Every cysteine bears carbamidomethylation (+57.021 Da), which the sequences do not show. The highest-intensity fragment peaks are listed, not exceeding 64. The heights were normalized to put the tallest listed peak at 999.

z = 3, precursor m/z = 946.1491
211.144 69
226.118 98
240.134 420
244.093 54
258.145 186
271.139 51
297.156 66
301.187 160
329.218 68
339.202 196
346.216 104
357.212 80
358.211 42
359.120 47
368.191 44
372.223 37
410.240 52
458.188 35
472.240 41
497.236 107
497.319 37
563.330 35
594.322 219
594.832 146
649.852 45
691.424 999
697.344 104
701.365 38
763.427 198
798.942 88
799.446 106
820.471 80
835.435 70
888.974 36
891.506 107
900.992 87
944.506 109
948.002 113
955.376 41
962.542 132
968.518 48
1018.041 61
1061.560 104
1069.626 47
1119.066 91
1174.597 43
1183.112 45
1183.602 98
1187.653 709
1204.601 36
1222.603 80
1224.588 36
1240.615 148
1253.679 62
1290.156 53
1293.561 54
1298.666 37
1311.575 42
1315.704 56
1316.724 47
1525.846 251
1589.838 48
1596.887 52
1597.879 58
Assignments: {"int PL": 211.144, "int QP": 226.118, "b3-H2O": 240.134, "int DQ": 244.093, "b3": 258.145, "int QAA": 271.139, "int PQA": 297.156, "a4": 329.218, "b4-H2O": 339.202, "y6²⁺": 346.216, "b4": 357.212, "int DQD": 359.120, "int PQAA": 368.191, "int APLQ": 410.240, "int VDQD": 458.188, "b5": 472.240, "int PQAAE": 497.236, "y4": 497.319, "y12-NH3²⁺": 649.852, "y6": 691.424, "y14²⁺": 763.427, "y15²⁺": 798.942, "y15²⁺ iso1": 799.446, "y7": 820.471, "y8": 891.506, "y17²⁺": 900.992, "y18²⁺": 944.506, "y9": 962.542, "y19²⁺": 1018.041, "y20²⁺": 1061.560, "y21²⁺": 1119.066, "y22-NH3²⁺": 1174.597, "y22²⁺": 1183.112, "y11": 1187.653, "y23²⁺": 1240.615, "y24²⁺": 1290.156, "b13-H2O": 1293.561, "b13": 1311.575, "y12": 1315.704, "y14": 1525.846, "y15": 1596.887, "y15 iso1": 1597.879}
Peptide: ASVVDQDSFSGFAPLQPQAAEPPPRPK (prob. 99%)
Modified residues: none | Calculated monoisotopic mass: 2835.4192 Da | From protein: Neutrophil cytosol factor 2 (NCF2, P19878) | Protein positions: 206-232 | Protein's organism: Homo sapiens | Measured neutral mass: 2835.425 Da | Stretches of unproven order: A1-V3, G11-F12, P14-L15, P17-Q18, P24-K27

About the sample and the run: Sample origin: Homo sapiens. Experimental condition: material: peripheral blood mononuclear cell nuclear extract; treatment: none (nuclear proteome); extract: nuclear extract, FASP digest; method: label-free, SAX fractionation; fraction: SAX pH 11. Spectra were acquired by HCD fragmentation.